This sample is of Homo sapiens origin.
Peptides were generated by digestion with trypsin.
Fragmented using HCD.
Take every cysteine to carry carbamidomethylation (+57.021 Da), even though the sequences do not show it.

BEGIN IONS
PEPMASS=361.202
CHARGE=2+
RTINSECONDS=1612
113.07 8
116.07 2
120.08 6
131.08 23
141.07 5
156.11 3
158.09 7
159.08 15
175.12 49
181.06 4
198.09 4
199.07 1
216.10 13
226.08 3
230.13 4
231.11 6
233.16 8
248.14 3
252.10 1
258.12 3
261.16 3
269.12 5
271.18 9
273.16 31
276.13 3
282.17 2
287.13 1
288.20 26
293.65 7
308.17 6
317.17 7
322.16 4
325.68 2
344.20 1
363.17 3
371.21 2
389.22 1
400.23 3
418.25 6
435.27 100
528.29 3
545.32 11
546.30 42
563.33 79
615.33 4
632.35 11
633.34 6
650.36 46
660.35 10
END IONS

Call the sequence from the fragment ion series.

The neutral mass calculated from the precursor m/z 361.202 and charge 2+ is 720.389 Da.

y series, reading in from the C-terminus, initial value water plus a proton (19.018):
y1 175.12: +156.10 = R
y2 288.20: +113.08 = L/I
y3 435.27: +147.07 = F
y4 563.33: +128.06 = Q
y5 650.36: +87.03 = S
Between the last y ion and the whole peptide (MH+): 71.04 = A

b ions, from the N-terminus, starting at a proton (1.007):
b2 159.08: +158.07 = a gap that could be A + S, or G + T
b3 287.13: +128.05 = Q
The last b ion falls 416.26 short of MH+ minus water, which corresponds to residues not identified by this step

ASQFIR matches; calculated mass 720.392 Da. The masses do not tell L from I, so that choice is not read from the ladders.

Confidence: confident
Interpreted peaks:
y1: 175.12
y2: 288.20
y3: 435.27
y4: 563.33
y4++: 282.17
y5: 650.36
y5++: 325.68
b2: 159.08
b3: 287.13
y1-NH3: 158.09
y2-NH3: 271.18
y3-NH3: 418.25
y4-H2O: 545.32
y4-NH3: 546.30
y5-H2O: 632.35
y5-NH3: 633.34
y5-NH3++: 317.17
b2-H2O: 141.07
b3-H2O: 269.12
a2: 131.08
SQ-H2O internal: 198.09
SQ internal: 216.10
FI-CO internal: 233.16
QF-CO internal: 248.14
FI internal: 261.16
QF internal: 276.13
SQF internal: 363.17
QFI internal: 389.22
Imm-F: 120.08